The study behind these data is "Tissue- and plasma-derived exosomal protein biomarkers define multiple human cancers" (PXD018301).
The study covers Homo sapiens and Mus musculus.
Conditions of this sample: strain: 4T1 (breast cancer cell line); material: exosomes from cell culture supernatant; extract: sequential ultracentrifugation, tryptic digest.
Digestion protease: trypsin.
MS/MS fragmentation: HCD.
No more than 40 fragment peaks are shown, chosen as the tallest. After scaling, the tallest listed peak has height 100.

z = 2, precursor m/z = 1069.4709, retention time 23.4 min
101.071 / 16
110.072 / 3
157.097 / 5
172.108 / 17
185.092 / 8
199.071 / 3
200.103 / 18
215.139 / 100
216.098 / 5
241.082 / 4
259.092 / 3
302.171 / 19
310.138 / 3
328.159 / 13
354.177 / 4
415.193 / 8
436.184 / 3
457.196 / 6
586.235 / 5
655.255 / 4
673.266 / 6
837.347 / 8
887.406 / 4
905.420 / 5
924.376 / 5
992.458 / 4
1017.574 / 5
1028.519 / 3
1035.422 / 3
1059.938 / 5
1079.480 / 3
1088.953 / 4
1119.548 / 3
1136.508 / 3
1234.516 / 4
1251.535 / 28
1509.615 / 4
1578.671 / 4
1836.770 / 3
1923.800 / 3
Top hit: [+57.0215]-AAQSPQQHSSGDPTEEESPV (leaning)
Neutral mass: 2136.927 Da
Peak labels:
101.071 / 16 (a1)
110.072 / 3 (immonium H)
157.097 / 5 (int. SP-CO)
172.108 / 17 (a2)
185.092 / 8 (int. SP)
199.071 / 3 (none)
200.103 / 18 (b2)
215.139 / 100 (y2)
216.098 / 5 (int. QS)
241.082 / 4 (int. EE-H2O)
259.092 / 3 (int. EE)
302.171 / 19 (y3)
310.138 / 3 (none)
328.159 / 13 (b3)
354.177 / 4 (int. PQQ)
415.193 / 8 (b4)
436.184 / 3 (none)
457.196 / 6 (int. PTEE)
586.235 / 5 (int. PTEEE)
655.255 / 4 (none)
673.266 / 6 (int. PTEEES)
837.347 / 8 (none)
887.406 / 4 (y8)
905.420 / 5 (b8)
924.376 / 5 (none)
992.458 / 4 (b9)
1017.574 / 5 (none)
1028.519 / 3 (none)
1035.422 / 3 (none)
1059.938 / 5 (none)
1079.480 / 3 (b10)
1088.953 / 4 (none)
1119.548 / 3 (none)
1136.508 / 3 (b11)
1234.516 / 4 (b12-NH3)
1251.535 / 28 (b12)
1509.615 / 4 (none)
1578.671 / 4 (b15)
1836.770 / 3 (b17)
1923.800 / 3 (b18)